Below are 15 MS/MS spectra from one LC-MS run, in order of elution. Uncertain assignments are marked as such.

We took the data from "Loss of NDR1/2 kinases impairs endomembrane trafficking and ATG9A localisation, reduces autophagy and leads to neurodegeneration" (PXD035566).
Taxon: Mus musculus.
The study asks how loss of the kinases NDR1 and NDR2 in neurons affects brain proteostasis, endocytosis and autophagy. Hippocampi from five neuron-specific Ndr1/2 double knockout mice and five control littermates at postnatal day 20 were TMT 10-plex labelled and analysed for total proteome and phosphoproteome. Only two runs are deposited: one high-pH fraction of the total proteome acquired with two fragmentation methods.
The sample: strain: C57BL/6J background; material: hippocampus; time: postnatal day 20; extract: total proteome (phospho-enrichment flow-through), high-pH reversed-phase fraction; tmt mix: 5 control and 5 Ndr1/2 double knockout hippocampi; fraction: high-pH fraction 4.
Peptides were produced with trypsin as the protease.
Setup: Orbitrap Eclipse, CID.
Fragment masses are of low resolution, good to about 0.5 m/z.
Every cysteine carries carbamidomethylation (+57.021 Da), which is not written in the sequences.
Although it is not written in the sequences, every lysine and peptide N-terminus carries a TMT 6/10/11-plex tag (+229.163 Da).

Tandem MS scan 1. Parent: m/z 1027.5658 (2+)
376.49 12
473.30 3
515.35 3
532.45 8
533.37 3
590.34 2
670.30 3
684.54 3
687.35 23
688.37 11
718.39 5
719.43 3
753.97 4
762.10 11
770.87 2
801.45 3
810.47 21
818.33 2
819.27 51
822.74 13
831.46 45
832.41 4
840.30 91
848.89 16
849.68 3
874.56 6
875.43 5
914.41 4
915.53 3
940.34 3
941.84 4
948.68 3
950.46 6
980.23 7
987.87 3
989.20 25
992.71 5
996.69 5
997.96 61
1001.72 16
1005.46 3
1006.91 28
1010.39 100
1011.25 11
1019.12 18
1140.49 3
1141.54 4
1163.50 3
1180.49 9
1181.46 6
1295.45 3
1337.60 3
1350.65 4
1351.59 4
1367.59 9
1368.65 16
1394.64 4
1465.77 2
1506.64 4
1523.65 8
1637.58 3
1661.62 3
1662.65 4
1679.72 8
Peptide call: GERGM(ox)PGLPGPAGTPGK selected as M+1, probability 0.35 / GERGMP(ox)GLPGPAGTPGK selected as M+1, probability 0.15
The doubt is over which residue is modified.
Peak annotations (best match): {"y5-H2O": 670.30, "y15-H2O^2": 810.47, "y15^2": 819.27, "y9": 1010.39, "y9+i": 1011.25, "b9": 1140.49, "y11-NH3": 1163.50, "y11 or b10-NH3": 1180.49, "a12": 1337.60, "a13": 1394.64, "b14-NH3": 1506.64, "b14": 1523.65}

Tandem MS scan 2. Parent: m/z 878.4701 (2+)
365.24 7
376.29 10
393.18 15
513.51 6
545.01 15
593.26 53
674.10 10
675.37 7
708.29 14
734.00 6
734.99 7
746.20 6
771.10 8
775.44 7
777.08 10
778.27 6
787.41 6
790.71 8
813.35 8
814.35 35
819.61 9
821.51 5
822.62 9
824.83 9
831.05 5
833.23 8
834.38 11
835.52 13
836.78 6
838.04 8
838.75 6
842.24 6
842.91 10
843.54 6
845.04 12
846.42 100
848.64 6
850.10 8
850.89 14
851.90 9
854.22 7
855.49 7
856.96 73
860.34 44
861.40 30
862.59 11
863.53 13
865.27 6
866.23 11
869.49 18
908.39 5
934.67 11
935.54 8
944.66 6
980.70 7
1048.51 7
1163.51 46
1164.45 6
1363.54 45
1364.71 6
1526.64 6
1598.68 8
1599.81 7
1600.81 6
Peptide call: YPSSSALIN(deam)GCK, probability 0.99
Bonds covered: 5 of 11
From protein: 480-kDa ankyrinG (Ank3, W6PPR4)
Position in protein: 1724-1735
Species: Mus musculus
Stretches of unproven order: P2-L7, G10-C11
Peak annotations: {"a1": 365.24, "y1": 376.29, "b1": 393.18, "y3": 593.26, "y4": 708.29, "y5": 821.51, "precursor-H2O^2": 869.49, "b8": 1048.51, "b9": 1163.51, "b9+i": 1164.45, "y11": 1363.54, "y11+i": 1364.71}

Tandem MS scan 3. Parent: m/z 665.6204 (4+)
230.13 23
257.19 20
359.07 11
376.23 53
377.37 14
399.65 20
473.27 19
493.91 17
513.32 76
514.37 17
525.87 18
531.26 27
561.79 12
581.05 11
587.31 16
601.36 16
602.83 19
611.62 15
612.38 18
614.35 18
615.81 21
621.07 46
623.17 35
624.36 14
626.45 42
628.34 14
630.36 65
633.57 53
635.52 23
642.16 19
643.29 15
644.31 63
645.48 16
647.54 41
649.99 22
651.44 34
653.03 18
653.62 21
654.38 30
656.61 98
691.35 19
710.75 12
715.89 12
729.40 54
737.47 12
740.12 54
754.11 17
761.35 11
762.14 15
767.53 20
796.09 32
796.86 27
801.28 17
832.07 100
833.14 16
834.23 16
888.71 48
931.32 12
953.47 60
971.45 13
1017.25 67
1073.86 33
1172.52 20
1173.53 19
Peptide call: ELRESYNTQQLALEQLHK selected as M+1, probability 0.85 / ELRESYN(deam)TQQLALEQLHK, probability 0.10
Deamidation and a 13C precursor both add about 1 Da.
Bonds covered: 9 of 17
Stretches of unproven order: L2-R3, E4-Q10, L11-A12
Peak annotations (best match): {"y2^2": 257.19, "b1": 359.07, "y1": 376.23, "y1+i": 377.37, "y2": 513.32, "y2+i": 514.37, "y3": 626.45, "b3": 628.34, "y4-NH3": 737.47, "b10^2": 740.12, "y17^3": 767.53, "b12^2": 832.07, "b13^2": 888.71, "b14^2": 953.47, "b15^2": 1017.25, "b16^2": 1073.86}

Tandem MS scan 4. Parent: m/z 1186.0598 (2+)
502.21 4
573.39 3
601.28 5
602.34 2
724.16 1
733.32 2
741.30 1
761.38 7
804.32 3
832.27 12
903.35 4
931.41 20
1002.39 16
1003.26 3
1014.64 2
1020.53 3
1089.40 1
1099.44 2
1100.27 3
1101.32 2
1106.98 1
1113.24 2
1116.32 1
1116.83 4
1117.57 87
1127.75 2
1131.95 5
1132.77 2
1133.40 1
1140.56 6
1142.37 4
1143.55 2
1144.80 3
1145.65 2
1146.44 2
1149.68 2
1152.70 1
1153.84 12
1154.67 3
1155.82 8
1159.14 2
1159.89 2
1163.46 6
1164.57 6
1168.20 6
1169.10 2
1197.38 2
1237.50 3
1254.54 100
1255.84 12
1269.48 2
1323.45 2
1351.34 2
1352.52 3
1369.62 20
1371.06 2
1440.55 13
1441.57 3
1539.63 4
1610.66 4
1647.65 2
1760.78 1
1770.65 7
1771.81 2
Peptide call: GTNVCAVAN(deam)GGCQQLCLYR, probability 0.99
Bonds covered: 10 of 18
From protein: Prolow-density lipoprotein receptor-related protein 1 (Lrp1, Q91ZX7)
Position in protein: 2156-2174
Species: Mus musculus
Stretches of unproven order: G1-N3, C12-Q14, C16-R19
Peak annotations: {"b3": 502.21, "a4": 573.39, "b4": 601.28, "b4+i": 602.34, "b5": 761.38, "a6": 804.32, "b6": 832.27, "a7": 903.35, "b7": 931.41, "b8": 1002.39, "b8+i": 1003.26, "b9-H2O": 1099.44, "b9": 1117.57, "y8": 1140.56, "y10-NH3": 1237.50, "y10": 1254.54, "y11-NH3": 1352.52, "y11": 1369.62, "y12": 1440.55, "y12+i": 1441.57, "y13": 1539.63, "y14": 1610.66, "b14": 1647.65, "b15": 1760.78, "y15": 1770.65, "y15+i": 1771.81}

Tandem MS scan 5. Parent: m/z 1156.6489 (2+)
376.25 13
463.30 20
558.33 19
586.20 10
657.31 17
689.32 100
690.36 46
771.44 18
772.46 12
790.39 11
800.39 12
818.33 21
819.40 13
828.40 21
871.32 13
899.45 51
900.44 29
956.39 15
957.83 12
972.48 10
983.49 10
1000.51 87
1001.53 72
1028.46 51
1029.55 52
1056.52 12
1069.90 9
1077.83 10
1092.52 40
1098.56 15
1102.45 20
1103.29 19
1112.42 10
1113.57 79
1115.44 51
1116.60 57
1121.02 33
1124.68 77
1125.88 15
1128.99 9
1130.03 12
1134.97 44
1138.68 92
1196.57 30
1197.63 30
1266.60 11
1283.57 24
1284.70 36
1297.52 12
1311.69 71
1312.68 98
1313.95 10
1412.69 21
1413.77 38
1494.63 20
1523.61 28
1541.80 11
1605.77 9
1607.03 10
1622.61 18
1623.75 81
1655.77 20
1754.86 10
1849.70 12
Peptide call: LSQVNGATPVSPIEPESK selected as M+1, probability 0.55 / LSQVN(deam)GATPVSPIEPESK, probability 0.45
Deamidation and a 13C precursor both add about 1 Da.
From protein: Myb-binding protein 1A (Mybbp1a, Q7TPV4)
Position in protein: 1270-1287
Species: Mus musculus
Peak annotations (best match): {"y1": 376.25, "y2": 463.30, "b3": 558.33, "b4": 657.31, "y4": 689.32, "y4+i": 690.36, "b5": 771.44, "a6 or y5-H2O": 800.39, "y5": 818.33, "y5+i": 819.40, "b6": 828.40, "b7": 899.45, "b7+i": 900.44, "a8": 972.48, "b8-NH3": 983.49, "b8": 1000.51, "y7": 1028.46, "y8-NH3": 1098.56, "y8": 1115.44, "b10": 1196.57, "y9-NH3": 1197.63, "b11-NH3": 1266.60, "b11": 1283.57, "y10": 1311.69, "y11": 1412.69, "b14-NH3": 1605.77}

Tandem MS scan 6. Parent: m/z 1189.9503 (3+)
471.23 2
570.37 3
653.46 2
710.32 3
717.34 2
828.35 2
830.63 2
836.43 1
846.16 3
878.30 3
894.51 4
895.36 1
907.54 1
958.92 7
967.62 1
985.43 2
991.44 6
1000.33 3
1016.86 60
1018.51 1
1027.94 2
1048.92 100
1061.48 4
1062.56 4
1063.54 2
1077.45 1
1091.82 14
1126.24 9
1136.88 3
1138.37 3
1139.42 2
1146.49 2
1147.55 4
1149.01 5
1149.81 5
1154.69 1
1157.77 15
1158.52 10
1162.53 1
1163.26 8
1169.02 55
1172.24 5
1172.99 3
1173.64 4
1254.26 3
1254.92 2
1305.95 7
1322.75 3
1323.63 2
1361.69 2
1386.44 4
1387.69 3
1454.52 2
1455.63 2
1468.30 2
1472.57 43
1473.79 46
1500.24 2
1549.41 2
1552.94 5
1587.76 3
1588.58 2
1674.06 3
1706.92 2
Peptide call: LQVM(ox)IQPSEDIVRPEN(deam)GPEQPQAGSSASK, probability 0.95
Bonds covered: 7 of 28
From protein: Sodium- and chloride-dependent GABA transporter 1 (Slc6a1, P31648)
Position in protein: 567-595
Species: Mus musculus
Stretches of unproven order: L1-V3, M4-E9, I11-V12, R13-N16, G17-Q20, P21-S25, S26-K29
Peak annotations: {"b3": 570.37, "y17^2": 985.43, "y26^3": 1000.33, "b16^2": 1048.92, "y9": 1061.48, "y19^2": 1091.82, "y20^2": 1149.01, "b20^2": 1254.26, "b10": 1386.44, "y13": 1472.57, "b25^2": 1473.79}

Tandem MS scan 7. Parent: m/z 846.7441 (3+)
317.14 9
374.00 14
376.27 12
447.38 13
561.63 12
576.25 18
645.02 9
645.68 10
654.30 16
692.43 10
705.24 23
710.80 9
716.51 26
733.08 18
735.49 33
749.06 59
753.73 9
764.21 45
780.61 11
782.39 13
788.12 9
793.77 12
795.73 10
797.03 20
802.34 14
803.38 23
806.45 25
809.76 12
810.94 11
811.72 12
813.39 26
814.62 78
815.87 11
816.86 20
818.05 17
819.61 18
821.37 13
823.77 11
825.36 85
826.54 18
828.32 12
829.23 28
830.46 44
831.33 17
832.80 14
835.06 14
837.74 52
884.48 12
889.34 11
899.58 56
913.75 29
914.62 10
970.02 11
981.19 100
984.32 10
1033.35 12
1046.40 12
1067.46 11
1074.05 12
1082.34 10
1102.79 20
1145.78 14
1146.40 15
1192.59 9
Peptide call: none found

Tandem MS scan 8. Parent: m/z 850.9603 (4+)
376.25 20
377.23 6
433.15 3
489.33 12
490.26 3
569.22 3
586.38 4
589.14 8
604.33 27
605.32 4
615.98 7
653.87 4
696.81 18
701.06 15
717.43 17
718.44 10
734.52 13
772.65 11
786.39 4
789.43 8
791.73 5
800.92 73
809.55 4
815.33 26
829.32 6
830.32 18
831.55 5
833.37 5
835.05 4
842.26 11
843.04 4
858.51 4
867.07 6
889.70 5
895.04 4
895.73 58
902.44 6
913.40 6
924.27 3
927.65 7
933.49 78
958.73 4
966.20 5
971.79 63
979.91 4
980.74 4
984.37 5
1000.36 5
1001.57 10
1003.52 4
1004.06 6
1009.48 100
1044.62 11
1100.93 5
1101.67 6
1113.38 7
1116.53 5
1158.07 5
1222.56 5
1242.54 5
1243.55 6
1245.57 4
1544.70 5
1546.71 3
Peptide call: NPPSARN(deam)GGHEADAQILELNQQLLDLK, probability 0.65 / N(deam)PPSARNGGHEADAQILELNQQLLDLK, probability 0.20 / NPPSARNGGHEADAQ(deam)ILELNQQLLDLK, probability 0.10
The doubt is over which residue is modified.
From protein: Microtubule-associated protein RP/EB family member 3 (Mapre3, Q6PER3)
Position in protein: 187-213
Species: Mus musculus
Peak annotations (best match): {"y1": 376.25, "y1+i": 377.23, "y2": 489.33, "y2+i": 490.26, "y3-H2O": 586.38, "y3": 604.33, "y3+i": 605.32, "b18^3": 696.81, "b12-H2O^2": 701.06, "y4": 717.43, "b19^3": 734.52, "b20^3": 772.65, "b21^3": 815.33, "y12^2": 835.05, "b15^2": 867.07, "b23^3": 895.73, "b24^3": 933.49, "y6": 958.73, "b25^3": 971.79, "b17^2": 979.91, "b26^3": 1009.48, "b18^2": 1044.62, "b19^2": 1100.93, "b20^2": 1158.07}

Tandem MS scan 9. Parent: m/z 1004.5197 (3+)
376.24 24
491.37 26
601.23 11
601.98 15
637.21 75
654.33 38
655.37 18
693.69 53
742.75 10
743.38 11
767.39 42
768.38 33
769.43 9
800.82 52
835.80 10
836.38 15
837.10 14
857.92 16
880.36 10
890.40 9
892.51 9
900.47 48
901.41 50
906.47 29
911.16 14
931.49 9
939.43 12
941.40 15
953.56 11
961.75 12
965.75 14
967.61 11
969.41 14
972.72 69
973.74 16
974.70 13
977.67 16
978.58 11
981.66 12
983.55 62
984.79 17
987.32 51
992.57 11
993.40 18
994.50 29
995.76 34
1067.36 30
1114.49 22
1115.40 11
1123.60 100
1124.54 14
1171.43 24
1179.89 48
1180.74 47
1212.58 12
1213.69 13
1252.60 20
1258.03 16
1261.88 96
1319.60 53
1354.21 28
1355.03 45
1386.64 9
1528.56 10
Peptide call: VHTVEDYQAIVDAEW(diox)NILYDK, probability 0.90
Bonds covered: 12 of 20
From protein: T-complex protein 1 subunit eta (Cct7, P80313)
Position in protein: 257-277
Species: Mus musculus
Stretches of unproven order: V1-Q8, A9-I10
Peak annotations: {"y1": 376.24, "y2": 491.37, "b8^2": 601.23, "y3": 654.33, "y3+i": 655.37, "b10^2": 693.69, "b11^2": 743.38, "y4": 767.39, "b12^2": 800.82, "b13^2": 836.38, "y5": 880.36, "b14^2": 900.47, "y13^2": 906.47, "y6": 994.50, "b17-NH3^2 or b17-H2O^2": 1114.49, "b18^2": 1179.89, "y7": 1212.58, "b19-NH3^2 or b19-H2O^2": 1252.60}

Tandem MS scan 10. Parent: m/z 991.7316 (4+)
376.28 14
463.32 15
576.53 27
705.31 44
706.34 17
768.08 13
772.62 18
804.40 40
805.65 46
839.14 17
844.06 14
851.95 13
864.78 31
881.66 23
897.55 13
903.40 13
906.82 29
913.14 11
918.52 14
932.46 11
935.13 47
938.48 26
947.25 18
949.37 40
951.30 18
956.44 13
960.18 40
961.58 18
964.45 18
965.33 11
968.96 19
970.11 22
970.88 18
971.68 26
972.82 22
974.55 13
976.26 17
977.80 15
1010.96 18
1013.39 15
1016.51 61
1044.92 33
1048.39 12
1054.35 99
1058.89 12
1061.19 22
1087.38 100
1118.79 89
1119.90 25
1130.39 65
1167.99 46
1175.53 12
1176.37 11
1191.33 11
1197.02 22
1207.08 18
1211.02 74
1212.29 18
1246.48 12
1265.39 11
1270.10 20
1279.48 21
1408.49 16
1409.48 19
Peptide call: VAAWLQDSEEMDRCAEDLAHCQSNLVELSK selected as M+1, probability 0.85 / VAAWLQ(deam)DSEEMDRCAEDLAHCQSNLVELSK, probability 0.10
Deamidation and a 13C precursor both add about 1 Da.
Bonds covered: 12 of 29
From protein: Oxysterol-binding protein-related protein 6 (Osbpl6, Q8BXR9)
Position in protein: 248-277
Species: Mus musculus
Stretches of unproven order: V1-E16, C21-Q22, S23-N24
Peak annotations (best match): {"y1": 376.28, "y2": 463.32, "y3": 576.53, "y4": 705.31, "y4+i": 706.34, "y11^2": 772.62, "y5": 804.40, "y13^2": 864.78, "b22^3": 949.37, "b24^3": 1016.51, "b16^2": 1061.19, "y8 or b17^2": 1118.79, "b28^3": 1167.99, "b18^2": 1175.53, "b19^2": 1211.02, "b20-H2O^2": 1270.10, "b20^2": 1279.48}

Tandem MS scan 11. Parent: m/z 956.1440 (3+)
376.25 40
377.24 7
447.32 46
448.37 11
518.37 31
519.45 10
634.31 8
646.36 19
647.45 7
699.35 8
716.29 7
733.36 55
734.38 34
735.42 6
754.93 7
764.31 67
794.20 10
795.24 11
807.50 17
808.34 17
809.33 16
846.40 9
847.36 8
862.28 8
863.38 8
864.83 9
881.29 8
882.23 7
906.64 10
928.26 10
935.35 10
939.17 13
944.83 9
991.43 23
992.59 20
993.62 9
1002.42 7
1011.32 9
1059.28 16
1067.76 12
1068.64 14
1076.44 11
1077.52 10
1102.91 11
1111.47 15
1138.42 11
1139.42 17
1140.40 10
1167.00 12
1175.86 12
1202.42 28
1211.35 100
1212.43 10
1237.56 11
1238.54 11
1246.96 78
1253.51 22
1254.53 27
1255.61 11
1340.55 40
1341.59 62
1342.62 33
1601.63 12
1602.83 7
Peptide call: ILAGDYEFDSPYW(kyn)DDISQAAK, probability 0.85
Bonds covered: 14 of 20
From protein: CaM kinase-like vesicle-associated protein (Camkv, Q3UHL1)
Position in protein: 240-260
Species: Mus musculus
Stretches of unproven order: I1-D5, P11-Y12
Peak annotations: {"y1": 376.25, "y1+i": 377.24, "y2": 447.32, "y2+i": 448.37, "y3": 518.37, "y3+i": 519.45, "y9^2": 634.31, "y4": 646.36, "y4+i": 647.45, "b5": 699.35, "y5-NH3": 716.29, "y5": 733.36, "y5+i": 734.38, "y11-H2O^2": 754.93, "y11^2": 764.31, "y12^2": 807.50, "y6": 846.40, "b6": 862.28, "y13^2": 864.83, "b7": 991.43, "b15^2": 1011.32, "b16^2": 1067.76, "y8": 1076.44, "b17^2": 1111.47, "b8": 1138.42, "b9 or y20-H2O^2": 1253.51, "b10": 1340.55}

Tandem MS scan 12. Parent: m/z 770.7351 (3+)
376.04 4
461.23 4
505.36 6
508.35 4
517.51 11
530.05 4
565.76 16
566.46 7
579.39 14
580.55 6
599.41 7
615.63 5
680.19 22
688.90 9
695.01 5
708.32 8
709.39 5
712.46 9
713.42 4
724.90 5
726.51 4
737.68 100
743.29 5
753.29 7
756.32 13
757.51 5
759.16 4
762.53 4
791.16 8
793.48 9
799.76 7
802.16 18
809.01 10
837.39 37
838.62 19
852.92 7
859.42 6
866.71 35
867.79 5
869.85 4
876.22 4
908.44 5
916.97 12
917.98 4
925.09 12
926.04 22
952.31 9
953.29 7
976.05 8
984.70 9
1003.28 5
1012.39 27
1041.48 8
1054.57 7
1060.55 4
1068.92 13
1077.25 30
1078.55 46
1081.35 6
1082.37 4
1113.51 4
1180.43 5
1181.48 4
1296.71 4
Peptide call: LQQLFRDVEDEETW(kyn)IR, probability 0.90
Bonds covered: 13 of 15
From protein: Spectrin alpha chain, non-erythrocytic 1 (Sptan1, P16546)
Position in protein: 786-801
Species: Mus musculus
Stretches of unproven order: V8-E9
Peak annotations: {"y3-NH3": 461.23, "b6^2": 508.35, "y4": 579.39, "y4+i": 580.55, "b3": 599.41, "b9^2": 680.19, "y5": 708.32, "y5+i": 709.39, "b4": 712.46, "b4+i": 713.42, "y11^2": 726.51, "b10^2": 737.68, "y12^2": 799.76, "b11^2": 802.16, "y6": 837.39, "b5": 859.42, "b12^2": 866.71, "b13^2": 916.97, "y7": 952.31, "y7+i": 953.29, "y15^2": 984.70, "b14^2": 1012.39, "b15^2": 1068.92, "y9": 1180.43, "y9+i": 1181.48}

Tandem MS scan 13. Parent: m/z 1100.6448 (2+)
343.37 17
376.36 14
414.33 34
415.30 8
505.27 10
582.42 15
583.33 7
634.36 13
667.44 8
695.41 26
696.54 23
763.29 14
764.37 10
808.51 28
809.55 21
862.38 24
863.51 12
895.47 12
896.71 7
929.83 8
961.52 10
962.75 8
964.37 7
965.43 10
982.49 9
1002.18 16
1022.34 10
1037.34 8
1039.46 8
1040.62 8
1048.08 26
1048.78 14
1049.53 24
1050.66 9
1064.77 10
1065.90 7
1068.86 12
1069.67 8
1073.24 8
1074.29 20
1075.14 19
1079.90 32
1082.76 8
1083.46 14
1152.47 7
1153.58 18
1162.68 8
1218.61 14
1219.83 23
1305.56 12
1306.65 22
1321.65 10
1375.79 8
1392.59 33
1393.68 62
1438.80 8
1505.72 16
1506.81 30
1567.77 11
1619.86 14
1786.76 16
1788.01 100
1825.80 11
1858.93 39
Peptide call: IAPALISSGISVVEQ(deam)EK, probability 0.95
Bonds covered: 15 of 16
From protein: Gamma-enolase (Eno2, P17183)
Position in protein: 73-89
Species: Mus musculus
Stretches of unproven order: P3-A4
Peak annotations: {"b1": 343.37, "y1": 376.36, "b2": 414.33, "b2+i": 415.30, "y2": 505.27, "b4": 582.42, "b4+i": 583.33, "y3": 634.36, "a5": 667.44, "b5": 695.41, "y4": 763.29, "b6": 808.51, "y5": 862.38, "y5+i": 863.51, "b7": 895.47, "y16^2": 929.83, "y6": 961.52, "b8-H2O": 964.37, "b8": 982.49, "b9": 1039.46, "b10": 1152.47, "y9": 1218.61, "y10": 1305.56, "y11-NH3": 1375.79, "y11": 1392.59, "y12": 1505.72, "y15": 1786.76}

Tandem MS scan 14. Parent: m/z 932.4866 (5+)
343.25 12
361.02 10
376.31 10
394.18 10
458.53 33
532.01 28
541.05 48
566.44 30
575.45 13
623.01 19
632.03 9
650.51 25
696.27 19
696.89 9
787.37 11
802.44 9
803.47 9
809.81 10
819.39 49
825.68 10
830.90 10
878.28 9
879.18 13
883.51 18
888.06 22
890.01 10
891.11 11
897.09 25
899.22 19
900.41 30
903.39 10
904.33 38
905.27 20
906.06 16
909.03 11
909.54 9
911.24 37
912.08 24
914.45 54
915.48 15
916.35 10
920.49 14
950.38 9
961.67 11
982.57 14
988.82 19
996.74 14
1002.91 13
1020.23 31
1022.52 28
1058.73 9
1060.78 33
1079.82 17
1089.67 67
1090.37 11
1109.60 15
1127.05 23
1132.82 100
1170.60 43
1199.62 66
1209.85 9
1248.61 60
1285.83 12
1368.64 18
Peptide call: LPPIHQFSIESDTDLSETAELIEEYEVFDPTRPRPK selected as M+1, probability 0.99
Bonds covered: 16 of 35
From protein: Adenylate kinase isoenzyme 5 (Ak5, Q920P5)
Position in protein: 98-133
Species: Mus musculus
Stretches of unproven order: P2-I4, L15-T18, A19-E20, L21-D29, P30-P35
Peak annotations: {"b1": 343.25, "y1": 376.31, "b5^2": 394.18, "b6^2": 458.53, "b7^2": 532.01, "y7^2": 541.05, "b8^2": 575.45, "b9^2": 632.03, "b4": 650.51, "b5": 787.37, "y22^3": 950.38, "y23^3": 988.82, "y14^2 or b16-H2O^2": 996.74, "y24^3": 1022.52, "y25^3": 1060.78, "y26^3": 1089.67, "y16^2": 1109.60, "y27^3": 1132.82, "y28^3": 1170.60, "y29^3": 1199.62, "y18^2": 1209.85, "y30^3": 1248.61}

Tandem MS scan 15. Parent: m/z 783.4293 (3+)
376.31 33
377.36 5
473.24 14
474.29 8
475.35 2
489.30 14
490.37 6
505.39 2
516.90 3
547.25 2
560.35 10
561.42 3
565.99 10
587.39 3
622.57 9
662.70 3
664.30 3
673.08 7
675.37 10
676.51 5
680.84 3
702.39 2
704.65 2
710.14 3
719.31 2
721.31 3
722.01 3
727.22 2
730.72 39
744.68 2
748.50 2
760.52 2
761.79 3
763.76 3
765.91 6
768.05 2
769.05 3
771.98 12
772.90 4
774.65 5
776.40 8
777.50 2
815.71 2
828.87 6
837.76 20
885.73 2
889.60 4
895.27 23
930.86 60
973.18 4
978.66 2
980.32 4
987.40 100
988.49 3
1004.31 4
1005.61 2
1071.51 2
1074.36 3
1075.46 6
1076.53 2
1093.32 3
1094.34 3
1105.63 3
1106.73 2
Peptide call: TAHSFEQ(deam)VLTDITDAIK, probability 0.80
Peak annotations: {"y1": 376.31, "y1+i": 377.36, "y2": 489.30, "y2+i": 490.37, "y3": 560.35, "y3+i": 561.42, "b8^2": 565.99, "b9^2": 622.57, "y4": 675.37, "y4+i": 676.51, "b11^2": 730.72, "y5": 776.40, "y5+i": 777.50, "b13^2": 837.76, "y6": 889.60, "b14^2": 895.27, "b15^2": 930.86, "b16^2": 987.40, "y8": 1105.63, "y8+i": 1106.73}